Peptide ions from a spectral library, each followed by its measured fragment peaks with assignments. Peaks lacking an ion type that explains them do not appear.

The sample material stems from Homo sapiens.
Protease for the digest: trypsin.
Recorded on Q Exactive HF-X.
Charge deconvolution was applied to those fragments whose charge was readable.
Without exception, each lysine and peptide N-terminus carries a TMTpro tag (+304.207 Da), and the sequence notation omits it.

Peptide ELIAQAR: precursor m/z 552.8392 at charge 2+
1. MZ:112.087 | height:14 | ann:Imm-R-NH3
2. MZ:158.093 | height:27 | ann:y1-NH3
3. MZ:175.119 | height:100 | ann:y1
4. MZ:229.130 | height:18 | ann:y2-NH3
5. MZ:246.156 | height:17 | ann:y2
6. MZ:271.140 | height:9 | ann:int AQA
7. MZ:305.214 | height:20 | ann:intact tag
8. MZ:313.187 | height:8 | ann:int IAQ
9. MZ:357.189 | height:8 | ann:y3-NH3
10. MZ:374.215 | height:10 | ann:y3
11. MZ:406.263 | height:7 | ann:a1
12. MZ:428.225 | height:12 | ann:y4-NH3
13. MZ:434.258 | height:38 | ann:b1
14. MZ:445.252 | height:16 | ann:y4
15. MZ:547.342 | height:67 | ann:b2
16. MZ:558.337 | height:13 | ann:y5
17. MZ:660.426 | height:42 | ann:b3
18. MZ:671.420 | height:52 | ann:y6
19. MZ:731.463 | height:27 | ann:b4
20. MZ:859.523 | height:7 | ann:b5
21. MZ:1104.671 | height:95 | ann:p
Probability correct: 0.99

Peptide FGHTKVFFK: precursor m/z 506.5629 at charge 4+
1. MZ:110.072 | height:100 | ann:Imm-H
2. MZ:120.081 | height:29 | ann:Imm-F
3. MZ:167.093 | height:3 | ann:int GH-CO
4. MZ:195.088 | height:3 | ann:int GH
5. MZ:305.214 | height:50 | ann:intact tag
6. MZ:374.209 | height:13 | ann:b4(2+)
7. MZ:424.288 | height:5 | ann:a1
8. MZ:451.320 | height:40 | ann:y1
9. MZ:452.284 | height:21 | ann:b1
10. MZ:509.305 | height:82 | ann:b2
11. MZ:516.348 | height:2 | ann:int TK-H2O
12. MZ:534.358 | height:8 | ann:int TK
13. MZ:598.390 | height:40 | ann:y2
14. MZ:618.369 | height:50 | ann:a3
15. MZ:633.429 | height:4 | ann:int TKV
16. MZ:646.364 | height:53 | ann:b3
17. MZ:729.401 | height:32 | ann:b4-H2O
18. MZ:745.460 | height:28 | ann:y3
19. MZ:844.528 | height:10 | ann:y4
20. MZ:1151.720 | height:6 | ann:a5
21. MZ:1161.703 | height:32 | ann:b5-H2O
22. MZ:1179.714 | height:30 | ann:b5
23. MZ:1250.788 | height:7 | ann:a6
24. MZ:1260.771 | height:3 | ann:b6-H2O
25. MZ:1276.830 | height:4 | ann:y5
26. MZ:1278.781 | height:9 | ann:b6
27. MZ:1377.878 | height:5 | ann:y6
Probability correct: 0.99

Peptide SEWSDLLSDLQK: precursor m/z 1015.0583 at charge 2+
1. MZ:159.092 | height:4 | ann:Imm-W
2. MZ:201.123 | height:3 | ann:int LS
3. MZ:305.214 | height:35 | ann:intact tag
4. MZ:316.150 | height:7 | ann:int SDL
5. MZ:364.251 | height:7 | ann:a1
6. MZ:389.146 | height:3 | ann:int WSD
7. MZ:392.246 | height:30 | ann:b1
8. MZ:429.235 | height:5 | ann:int SDLL
9. MZ:451.320 | height:67 | ann:y1
10. MZ:493.295 | height:13 | ann:a2
11. MZ:503.279 | height:5 | ann:b2-H2O
12. MZ:521.290 | height:47 | ann:b2
13. MZ:561.370 | height:2 | ann:y2-H2O
14. MZ:562.352 | height:11 | ann:y2-NH3
15. MZ:579.379 | height:27 | ann:y2
16. MZ:679.374 | height:17 | ann:a3
17. MZ:692.463 | height:49 | ann:y3
18. MZ:707.369 | height:24 | ann:b3
19. MZ:766.408 | height:4 | ann:a4
20. MZ:776.388 | height:2 | ann:b4-H2O
21. MZ:794.401 | height:14 | ann:b4
22. MZ:807.490 | height:16 | ann:y4
23. MZ:891.418 | height:5 | ann:b5-H2O
24. MZ:894.523 | height:34 | ann:y5
25. MZ:909.428 | height:100 | ann:b5
26. MZ:994.516 | height:3 | ann:a6
27. MZ:995.520 | height:3 | ann:a6 M+1
28. MZ:1007.607 | height:17 | ann:y6
29. MZ:1022.513 | height:46 | ann:b6
30. MZ:1107.599 | height:3 | ann:a7
31. MZ:1120.691 | height:16 | ann:y7
32. MZ:1135.596 | height:28 | ann:b7
33. MZ:1204.619 | height:5 | ann:b8-H2O
34. MZ:1222.629 | height:7 | ann:b8
35. MZ:1235.719 | height:6 | ann:y8
36. MZ:1319.643 | height:6 | ann:b9-H2O
37. MZ:1322.749 | height:8 | ann:y9
38. MZ:1337.655 | height:39 | ann:b9
39. MZ:1450.741 | height:10 | ann:b10
40. MZ:1508.828 | height:6 | ann:y10
41. MZ:1578.796 | height:9 | ann:b11
42. MZ:2029.111 | height:32 | ann:p
Probability correct: 0.99

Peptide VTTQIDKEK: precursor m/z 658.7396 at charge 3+
1. MZ:305.214 | height:89 | ann:intact tag
2. MZ:376.288 | height:48 | ann:a1
3. MZ:404.283 | height:94 | ann:b1
4. MZ:451.321 | height:100 | ann:y1
5. MZ:505.332 | height:30 | ann:b2
6. MZ:562.353 | height:21 | ann:y2-H2O
7. MZ:580.364 | height:29 | ann:y2
8. MZ:606.379 | height:21 | ann:b3
9. MZ:734.438 | height:38 | ann:b4
10. MZ:847.522 | height:23 | ann:b5
11. MZ:962.550 | height:46 | ann:b6
12. MZ:1012.667 | height:61 | ann:y3
13. MZ:1127.695 | height:22 | ann:y4
14. MZ:1240.777 | height:13 | ann:y5
15. MZ:1469.886 | height:17 | ann:y7
16. MZ:1523.894 | height:10 | ann:b8
17. MZ:1570.931 | height:26 | ann:y8
Probability correct: 0.99

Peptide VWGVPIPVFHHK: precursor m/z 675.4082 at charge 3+
1. MZ:110.072 | height:48 | ann:Imm-H
2. MZ:120.081 | height:7 | ann:Imm-F
3. MZ:159.092 | height:3 | ann:Imm-W
4. MZ:169.134 | height:12 | ann:int VP-CO
5. MZ:183.149 | height:12 | ann:int PI-CO
6. MZ:197.129 | height:15 | ann:int VP
7. MZ:211.144 | height:6 | ann:int PI
8. MZ:244.108 | height:3 | ann:int WG
9. MZ:257.140 | height:8 | ann:int FH-CO
10. MZ:275.125 | height:8 | ann:int HH
11. MZ:285.135 | height:9 | ann:int FH
12. MZ:305.214 | height:15 | ann:intact tag
13. MZ:343.177 | height:3 | ann:int WGV
14. MZ:344.197 | height:5 | ann:int PVF
15. MZ:376.288 | height:11 | ann:a1
16. MZ:404.283 | height:34 | ann:b1
17. MZ:407.266 | height:3 | ann:int VPIP
18. MZ:422.194 | height:3 | ann:int FHH
19. MZ:451.320 | height:49 | ann:y1
20. MZ:481.256 | height:6 | ann:int PVFH
21. MZ:570.369 | height:3 | ann:y2-H2O
22. MZ:588.380 | height:83 | ann:y2
23. MZ:590.363 | height:10 | ann:b2
24. MZ:618.315 | height:5 | ann:int PVFHH
25. MZ:647.385 | height:66 | ann:b3
26. MZ:718.458 | height:20 | ann:a4
27. MZ:725.439 | height:34 | ann:y3
28. MZ:746.453 | height:100 | ann:b4
29. MZ:843.506 | height:11 | ann:b5
30. MZ:872.507 | height:16 | ann:y4
31. MZ:928.595 | height:5 | ann:a6
32. MZ:956.590 | height:12 | ann:b6
33. MZ:957.593 | height:15 | ann:b6 M+1
34. MZ:971.573 | height:3 | ann:y5
35. MZ:1068.629 | height:40 | ann:y6
36. MZ:1152.712 | height:3 | ann:b8
37. MZ:1278.765 | height:12 | ann:y8
38. MZ:1299.782 | height:3 | ann:b9
Probability correct: 0.99